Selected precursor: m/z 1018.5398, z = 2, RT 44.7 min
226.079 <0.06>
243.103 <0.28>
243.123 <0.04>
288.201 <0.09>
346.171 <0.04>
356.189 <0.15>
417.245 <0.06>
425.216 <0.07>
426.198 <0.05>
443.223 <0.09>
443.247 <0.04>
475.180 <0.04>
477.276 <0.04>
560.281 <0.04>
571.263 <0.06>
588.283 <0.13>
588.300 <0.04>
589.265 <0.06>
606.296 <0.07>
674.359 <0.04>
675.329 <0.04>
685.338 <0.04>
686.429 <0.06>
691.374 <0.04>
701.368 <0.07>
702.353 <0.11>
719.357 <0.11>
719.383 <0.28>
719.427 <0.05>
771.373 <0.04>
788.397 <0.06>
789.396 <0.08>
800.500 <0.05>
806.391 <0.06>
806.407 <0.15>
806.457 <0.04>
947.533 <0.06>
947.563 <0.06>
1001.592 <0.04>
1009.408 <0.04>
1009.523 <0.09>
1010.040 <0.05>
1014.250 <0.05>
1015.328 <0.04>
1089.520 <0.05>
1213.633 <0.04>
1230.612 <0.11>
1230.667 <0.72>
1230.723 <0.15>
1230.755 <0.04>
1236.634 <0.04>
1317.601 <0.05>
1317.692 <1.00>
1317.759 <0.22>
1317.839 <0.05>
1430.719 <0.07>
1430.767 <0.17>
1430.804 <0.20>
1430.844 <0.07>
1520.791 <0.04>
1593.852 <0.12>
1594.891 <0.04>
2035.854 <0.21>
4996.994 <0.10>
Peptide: NQISYISPDAFNGLVELR
Assignment confidence: 0.99
PTMs: none | Formula: C91H142N24O29 | Error: +13.5 ppm | Cleavages seen: 9 of 17 | Neutral mass: 2035.065 Da | Order taken from the database: N1-I3, P8-A10, F11-N12, G13-V15, L17-R18
Fragment ions:
m/z 226.079: b2-NH3
m/z 288.201: y2
m/z 356.189: b3
m/z 417.245: y3
m/z 425.216: b4-H2O
m/z 426.198: b4-NH3
m/z 443.223: b4
m/z 588.283: b5-H2O
m/z 589.265: b5-NH3
m/z 606.296: b5
m/z 686.429: y6
m/z 691.374: a6
m/z 701.368: b6-H2O
m/z 702.353: b6-NH3
m/z 719.383: b6
m/z 788.397: b7-H2O
m/z 806.407: b7
m/z 947.533: y8
m/z 1009.523: precursor-H2O^2+
m/z 1089.520: b10
m/z 1213.633: y11-NH3
m/z 1230.667: y11
m/z 1317.692: y12
m/z 1430.767: y13
m/z 1593.852: y14

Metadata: Digestion enzyme: trypsin. Instrument used: TripleTOF 5600.